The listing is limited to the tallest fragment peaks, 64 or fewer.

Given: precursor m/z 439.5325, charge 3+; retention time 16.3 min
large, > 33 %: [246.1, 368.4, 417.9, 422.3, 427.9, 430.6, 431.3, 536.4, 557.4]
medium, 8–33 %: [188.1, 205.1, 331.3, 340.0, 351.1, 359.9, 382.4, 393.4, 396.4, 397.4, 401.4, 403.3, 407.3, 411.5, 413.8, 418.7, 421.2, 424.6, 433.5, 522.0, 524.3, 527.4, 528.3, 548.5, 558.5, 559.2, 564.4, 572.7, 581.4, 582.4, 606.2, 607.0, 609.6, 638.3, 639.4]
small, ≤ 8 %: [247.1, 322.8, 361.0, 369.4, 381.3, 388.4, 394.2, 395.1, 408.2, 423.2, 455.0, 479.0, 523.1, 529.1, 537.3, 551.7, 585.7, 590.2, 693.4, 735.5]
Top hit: DGQHSGPGGYDVK (confidence 99%)
PTMs: none
Molecular formula: C55H81N17O21
Mass error: -2.7 ppm
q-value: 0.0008
Order not shown by the fragments: D1-G2, Q3-G6
Annotated peaks:
536.4,b11 2+
368.4,y7 2+
246.1,y2
527.4,b11-H2O 2+
638.3,y6
421.2,b4-NH3
582.4,b6
331.3,b7-H2O 2+
581.4,y5
639.4,y6 M+1
524.3,y4
572.7,y11 2+
479.0,b10 2+
585.7,b12 2+
735.5,y7

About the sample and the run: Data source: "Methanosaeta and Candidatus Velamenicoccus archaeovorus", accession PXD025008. Sample details: run type: fraction series; organism: Methanosaeta and Candidatus Velamenicoccus archaeovorus (enrichment culture); material: cells; medium: methanogenic medium with limonene as carbon source; fraction: gel slice 01. Digestion of the proteins employed trypsin. Instrument: LTQ Orbitrap Velos (fragmentation by CID). Fragment m/z values are accurate only to about 0.5.